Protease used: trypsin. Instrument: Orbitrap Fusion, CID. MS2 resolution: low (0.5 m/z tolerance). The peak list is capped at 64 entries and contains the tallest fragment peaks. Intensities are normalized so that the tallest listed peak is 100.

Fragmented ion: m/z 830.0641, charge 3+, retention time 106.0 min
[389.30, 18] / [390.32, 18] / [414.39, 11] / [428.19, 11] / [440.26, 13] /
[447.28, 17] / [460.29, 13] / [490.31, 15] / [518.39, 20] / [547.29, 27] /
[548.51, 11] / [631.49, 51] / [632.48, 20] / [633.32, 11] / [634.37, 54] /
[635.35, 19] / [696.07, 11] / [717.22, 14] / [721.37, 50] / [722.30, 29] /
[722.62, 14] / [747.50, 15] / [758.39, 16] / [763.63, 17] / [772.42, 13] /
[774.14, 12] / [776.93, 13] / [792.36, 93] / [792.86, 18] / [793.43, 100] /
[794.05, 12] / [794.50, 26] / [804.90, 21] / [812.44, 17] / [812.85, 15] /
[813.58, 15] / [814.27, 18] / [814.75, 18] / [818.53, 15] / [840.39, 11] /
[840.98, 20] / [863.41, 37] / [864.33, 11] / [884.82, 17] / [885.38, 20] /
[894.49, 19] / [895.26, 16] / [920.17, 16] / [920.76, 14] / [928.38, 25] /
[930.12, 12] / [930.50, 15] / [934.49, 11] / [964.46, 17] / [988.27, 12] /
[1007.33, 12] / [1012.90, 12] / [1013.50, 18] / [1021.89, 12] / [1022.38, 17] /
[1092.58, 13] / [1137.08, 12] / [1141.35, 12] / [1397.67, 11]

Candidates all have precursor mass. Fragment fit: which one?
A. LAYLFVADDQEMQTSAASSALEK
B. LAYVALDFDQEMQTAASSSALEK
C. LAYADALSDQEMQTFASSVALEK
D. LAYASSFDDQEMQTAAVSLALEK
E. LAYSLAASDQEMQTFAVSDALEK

B

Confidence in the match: confident
Marked peaks: [(792.36, "y8"), (634.37, "y6"), (631.49, "b6"), (721.37, "y7"), (863.41, "y9"), (722.30, "y7 13C"), (547.29, "y5"), (632.48, "b6 13C"), (518.39, "b5"), (635.35, "y6 13C"), (389.30, "y3"), (964.46, "y10"), (447.28, "b4"), (490.31, "a5"), (460.29, "y4"), (1092.58, "y11"), (864.33, "y9 13C")]